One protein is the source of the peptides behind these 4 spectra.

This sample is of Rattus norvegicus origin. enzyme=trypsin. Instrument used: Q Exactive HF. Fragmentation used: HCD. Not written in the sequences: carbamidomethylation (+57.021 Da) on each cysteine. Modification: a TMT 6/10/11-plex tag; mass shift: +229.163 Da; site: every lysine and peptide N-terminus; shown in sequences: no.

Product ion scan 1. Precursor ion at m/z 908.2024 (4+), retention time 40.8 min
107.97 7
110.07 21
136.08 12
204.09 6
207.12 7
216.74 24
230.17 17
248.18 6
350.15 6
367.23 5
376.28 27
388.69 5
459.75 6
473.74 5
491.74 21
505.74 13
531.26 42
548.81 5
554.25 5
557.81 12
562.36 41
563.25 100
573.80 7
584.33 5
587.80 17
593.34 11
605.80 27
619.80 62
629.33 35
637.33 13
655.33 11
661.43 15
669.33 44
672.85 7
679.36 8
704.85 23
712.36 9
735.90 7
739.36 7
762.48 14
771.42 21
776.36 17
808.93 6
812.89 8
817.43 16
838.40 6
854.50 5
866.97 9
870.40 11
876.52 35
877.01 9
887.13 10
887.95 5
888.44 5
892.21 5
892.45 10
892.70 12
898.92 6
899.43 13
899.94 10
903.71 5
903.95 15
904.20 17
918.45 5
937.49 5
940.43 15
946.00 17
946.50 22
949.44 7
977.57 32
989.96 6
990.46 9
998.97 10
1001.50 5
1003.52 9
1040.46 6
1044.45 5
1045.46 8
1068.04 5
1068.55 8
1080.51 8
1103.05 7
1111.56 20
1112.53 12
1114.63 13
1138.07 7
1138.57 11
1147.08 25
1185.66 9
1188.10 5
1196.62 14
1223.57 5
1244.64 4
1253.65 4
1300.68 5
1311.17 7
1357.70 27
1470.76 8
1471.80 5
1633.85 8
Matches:
#1 HFDM(ox)PHDIVASEDGTVYIGDAHTNTVWK - confident, 99%
Peak labels: 376.28 = y1; 562.36 = y2; 661.43 = y3; 762.48 = y4; 876.52 = y5; 977.57 = y6; 1114.63 = y7; 557.81 = y7^2; 1185.66 = y8; 593.34 = y8^2; 1300.68 = y9; 1357.70 = y10; 679.36 = y10^2; 735.90 = y11^2; 1633.85 = y12; 817.43 = y12^2; 866.97 = y13^2; 946.00 = y15^2; 1003.52 = y16^2; 1068.04 = y17^2; 712.36 = y17^3; 1111.56 = y18^2; 1147.08 = y19^2; 1196.62 = y20^2; 367.23 = b1; 629.33 = b3; 776.36 = b4; 388.69 = b4^2; 505.74 = b6^2; 563.25 = b7^2; 619.80 = b8^2; 669.33 = b9^2; 704.85 = b10^2; 812.89 = b12^2; 870.40 = b13^2; 898.92 = b14^2; 949.44 = b15^2; 998.97 = b16^2; 1080.51 = b17^2; 990.46 = b25^3; 548.81 = y7-18^2; 584.33 = y8-18^2; 808.93 = y12-17^2; 937.49 = y15-17^2; 1103.05 = y18-17^2; 1138.07 = y19-18^2; 1138.57 = y19-17^2; 1188.10 = y20-17^2; 1244.64 = y21-17^2; 554.25 = b7-18^2; 739.36 = b11-18^2; 940.43 = b15-18^2; 989.96 = b16-18^2; 892.21 = precursor-64^4; 903.71 = precursor-18^4; 903.95 = precursor-17^4; 350.15 = internal PHD; 110.07 = imm H; 136.08 = imm Y; 230.17 = tag ion; 892.45 = precursor-64^4 iso1; 892.70 = precursor-64^4 iso2; 899.43 = b14^2 iso1; 904.20 = precursor-17^4 iso1; 946.50 = y15^2 iso1; 1068.55 = y17^2 iso1

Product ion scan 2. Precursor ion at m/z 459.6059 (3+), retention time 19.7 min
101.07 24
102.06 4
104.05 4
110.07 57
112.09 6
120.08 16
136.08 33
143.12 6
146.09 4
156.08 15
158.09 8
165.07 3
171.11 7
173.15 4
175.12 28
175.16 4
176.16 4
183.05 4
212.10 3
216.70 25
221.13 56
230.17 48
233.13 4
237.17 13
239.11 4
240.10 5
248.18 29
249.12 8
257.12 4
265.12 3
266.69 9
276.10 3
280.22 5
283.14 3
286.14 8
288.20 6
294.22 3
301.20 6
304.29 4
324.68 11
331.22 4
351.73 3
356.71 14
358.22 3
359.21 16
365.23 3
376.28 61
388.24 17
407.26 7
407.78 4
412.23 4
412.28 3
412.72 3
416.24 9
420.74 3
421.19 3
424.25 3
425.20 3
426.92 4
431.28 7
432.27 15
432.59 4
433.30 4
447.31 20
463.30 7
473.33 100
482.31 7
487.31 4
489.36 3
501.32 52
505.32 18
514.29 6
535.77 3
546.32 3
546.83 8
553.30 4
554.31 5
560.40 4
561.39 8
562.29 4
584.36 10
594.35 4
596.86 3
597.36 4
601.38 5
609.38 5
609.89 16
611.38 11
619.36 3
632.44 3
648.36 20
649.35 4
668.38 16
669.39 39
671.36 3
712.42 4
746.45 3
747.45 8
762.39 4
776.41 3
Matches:
#1 SALM(ox)QQPK - confident, 99%
Peak labels: 376.28 = y1; 473.33 = y2; 237.17 = y2^2; 301.20 = y3^2; 365.23 = y4^2; 388.24 = b2; 501.32 = b3; 648.36 = b4; 776.41 = b5; 584.36 = y3-17; 712.42 = y4-17; 356.71 = y4-17^2; 101.07 = imm Q; 104.05 = imm M; 230.17 = tag ion

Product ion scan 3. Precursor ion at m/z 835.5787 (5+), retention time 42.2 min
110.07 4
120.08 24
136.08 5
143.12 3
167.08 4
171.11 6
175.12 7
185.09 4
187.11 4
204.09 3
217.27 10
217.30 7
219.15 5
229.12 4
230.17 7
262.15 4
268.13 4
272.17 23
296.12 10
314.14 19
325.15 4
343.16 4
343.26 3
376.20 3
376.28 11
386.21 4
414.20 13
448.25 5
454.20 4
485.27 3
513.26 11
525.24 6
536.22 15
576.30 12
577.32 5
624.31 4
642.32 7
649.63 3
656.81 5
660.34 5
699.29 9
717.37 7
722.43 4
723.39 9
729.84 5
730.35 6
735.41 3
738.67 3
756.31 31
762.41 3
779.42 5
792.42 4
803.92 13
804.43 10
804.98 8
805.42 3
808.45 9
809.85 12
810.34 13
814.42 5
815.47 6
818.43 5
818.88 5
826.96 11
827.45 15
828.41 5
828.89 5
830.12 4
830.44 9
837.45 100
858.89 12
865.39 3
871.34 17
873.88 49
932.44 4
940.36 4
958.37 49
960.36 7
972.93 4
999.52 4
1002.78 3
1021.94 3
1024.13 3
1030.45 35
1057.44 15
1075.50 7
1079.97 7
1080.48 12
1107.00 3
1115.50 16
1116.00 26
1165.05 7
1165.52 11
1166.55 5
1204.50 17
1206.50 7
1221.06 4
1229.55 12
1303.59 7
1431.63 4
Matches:
#1 SMQPGSDQNHFCQPTDVAVEPSTGAVFVSDGYCNSR - confident, 99%
Peak labels: 175.12 = y1; 262.15 = y2; 376.20 = y3; 536.22 = y4; 699.29 = y5; 756.31 = y6; 871.34 = y7; 958.37 = y8; 1057.44 = y9; 1204.50 = y10; 1303.59 = y11; 1431.63 = y13; 858.89 = y16^2; 448.25 = b2; 576.30 = b3; 932.44 = b7; 729.84 = b11^2; 809.85 = b12^2; 873.88 = b13^2; 972.93 = b15^2; 1030.45 = b16^2; 1079.97 = b17^2; 1115.50 = b18^2; 1165.05 = b19^2; 1229.55 = b20^2; 940.36 = y8-18; 1021.94 = b16-17^2; 1107.00 = b18-17^2; 1221.06 = b20-17^2; 143.12 = internal VA-28; 167.08 = internal PS-18; 171.11 = internal VA; 185.09 = internal PS; 187.11 = internal VS; 229.12 = internal VE; 296.12 = internal PTD-18; 314.14 = internal PTD; 343.16 = internal PSTG; 414.20 = internal PSTGA; 513.26 = internal PSTGAV; 110.07 = imm H; 120.08 = imm F; 136.08 = imm Y; 230.17 = tag ion; 730.35 = b11^2 iso1; 1080.48 = b17^2 iso1; 1116.00 = b18^2 iso1

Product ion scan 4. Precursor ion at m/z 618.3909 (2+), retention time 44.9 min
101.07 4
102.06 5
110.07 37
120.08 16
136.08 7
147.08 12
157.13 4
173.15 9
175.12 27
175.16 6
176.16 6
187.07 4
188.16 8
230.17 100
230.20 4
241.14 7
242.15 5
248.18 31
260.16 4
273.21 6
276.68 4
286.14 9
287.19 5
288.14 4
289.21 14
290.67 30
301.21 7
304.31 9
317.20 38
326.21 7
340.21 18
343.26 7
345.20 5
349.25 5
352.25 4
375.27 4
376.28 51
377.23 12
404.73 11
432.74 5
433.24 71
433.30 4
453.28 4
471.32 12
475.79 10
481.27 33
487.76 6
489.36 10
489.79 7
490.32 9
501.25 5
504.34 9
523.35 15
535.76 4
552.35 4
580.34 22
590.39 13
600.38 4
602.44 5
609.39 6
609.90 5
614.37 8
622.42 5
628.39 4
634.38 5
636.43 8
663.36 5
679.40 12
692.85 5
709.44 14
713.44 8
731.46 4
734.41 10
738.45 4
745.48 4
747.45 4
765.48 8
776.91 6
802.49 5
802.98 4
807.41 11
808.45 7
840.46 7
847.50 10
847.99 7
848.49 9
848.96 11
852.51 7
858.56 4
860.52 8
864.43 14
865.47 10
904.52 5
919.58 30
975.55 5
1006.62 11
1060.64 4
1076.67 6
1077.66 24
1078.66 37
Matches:
#1 SPLSVFK - probable, 95%
Peak labels: 376.28 = y1; 523.35 = y2; 622.42 = y3; 709.44 = y4; 919.58 = y6; 317.20 = b1; 614.37 = b4; 713.44 = b5; 860.52 = b6; 289.21 = a1; 609.39 = precursor-18^2; 120.08 = imm F; 230.17 = tag ion
Probable second peptide in the scan: DLFSDGHSEFLK (3+, m/z 618.33): 489.36 = y2; 636.43 = y3; 765.48 = y4; 807.41 = b5; 852.51 = y5; 864.43 = b6

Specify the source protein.
Peptidylglycine alpha-amidating monooxygenase (Pam, P14925).

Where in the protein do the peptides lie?
SPLSVFK (28-34), SALMQQPK (376-383), SMQPGSDQNHFCQPTDVAVEPSTGAVFVSDGYCNSR (623-658), HFDMPHDIVASEDGTVYIGDAHTNTVWK (781-808).

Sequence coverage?
79 of 976 residues covered (8%).